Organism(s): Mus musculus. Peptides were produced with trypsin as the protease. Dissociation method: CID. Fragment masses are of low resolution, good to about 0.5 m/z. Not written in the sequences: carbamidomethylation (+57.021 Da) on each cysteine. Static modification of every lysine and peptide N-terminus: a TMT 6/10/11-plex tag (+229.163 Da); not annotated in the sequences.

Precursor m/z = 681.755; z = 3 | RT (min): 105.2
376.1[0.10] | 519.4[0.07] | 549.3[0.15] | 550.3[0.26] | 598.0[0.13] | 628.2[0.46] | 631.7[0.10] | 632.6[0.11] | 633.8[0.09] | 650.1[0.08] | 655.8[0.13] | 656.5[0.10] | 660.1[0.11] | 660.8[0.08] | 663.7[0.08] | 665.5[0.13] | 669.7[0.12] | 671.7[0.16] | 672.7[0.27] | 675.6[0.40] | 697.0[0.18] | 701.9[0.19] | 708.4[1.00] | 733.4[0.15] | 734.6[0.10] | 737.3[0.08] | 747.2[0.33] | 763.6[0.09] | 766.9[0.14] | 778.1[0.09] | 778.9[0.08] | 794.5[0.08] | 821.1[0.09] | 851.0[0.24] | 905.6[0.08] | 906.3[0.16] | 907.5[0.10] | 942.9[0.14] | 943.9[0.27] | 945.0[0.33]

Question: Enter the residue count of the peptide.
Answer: 13 amino acid residues.

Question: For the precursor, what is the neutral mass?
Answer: Computed: 2042.243 Da. Method: (m/z − 1.00728) × 3.

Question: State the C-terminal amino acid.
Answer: Lysine (K).

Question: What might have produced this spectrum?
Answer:
  LLGDINWLRPFLK: firm, 98%

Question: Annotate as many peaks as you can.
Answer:
708.4	y9^2
628.2	b4
675.6	p-18^3
851.0	y12^2
733.4	y4
655.8	b9^2
376.1	y1
778.1	b11^2
794.5	y11^2

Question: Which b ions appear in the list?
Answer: b4, b9 and b11.